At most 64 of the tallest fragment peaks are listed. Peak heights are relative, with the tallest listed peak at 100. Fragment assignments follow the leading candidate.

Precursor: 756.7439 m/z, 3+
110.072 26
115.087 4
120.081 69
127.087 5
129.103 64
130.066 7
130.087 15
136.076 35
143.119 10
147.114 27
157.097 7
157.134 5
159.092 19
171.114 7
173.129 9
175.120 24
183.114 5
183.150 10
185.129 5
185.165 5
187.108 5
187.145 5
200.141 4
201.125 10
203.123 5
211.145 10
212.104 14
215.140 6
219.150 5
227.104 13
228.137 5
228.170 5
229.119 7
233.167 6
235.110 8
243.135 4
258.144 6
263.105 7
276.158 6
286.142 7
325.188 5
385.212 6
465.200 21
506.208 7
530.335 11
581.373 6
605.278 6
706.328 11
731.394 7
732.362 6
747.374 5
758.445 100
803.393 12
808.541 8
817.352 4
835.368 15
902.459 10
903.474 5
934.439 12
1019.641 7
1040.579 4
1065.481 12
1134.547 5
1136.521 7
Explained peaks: y1 = 147.11; y2 = 276.16; y4 = 506.21; y5 = 605.28; y6 = 706.33; y7 = 835.37; y8 = 934.44; y9 = 1065.48; y10 = 1136.52; b2 = 228.17; b8 = 808.54; b10 = 1019.64; y1-18 = 129.10; y1-17 = 130.09; y2-18 = 258.14; y2-17^2+ = 130.07; y7-18 = 817.35; b2-17 = 211.15; internal PNL = 325.19
Putative IDs:
- VKPLLTGVPNLAMVETVDDEK (almost certain)
PTMs: none | Calculated mass: 2267.2083 Da | Matched intensity: 30% | Backbone bonds with an ion: 12 of 20

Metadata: The peptides come from proteins digested with trypsin. The data were collected using HCD fragmentation.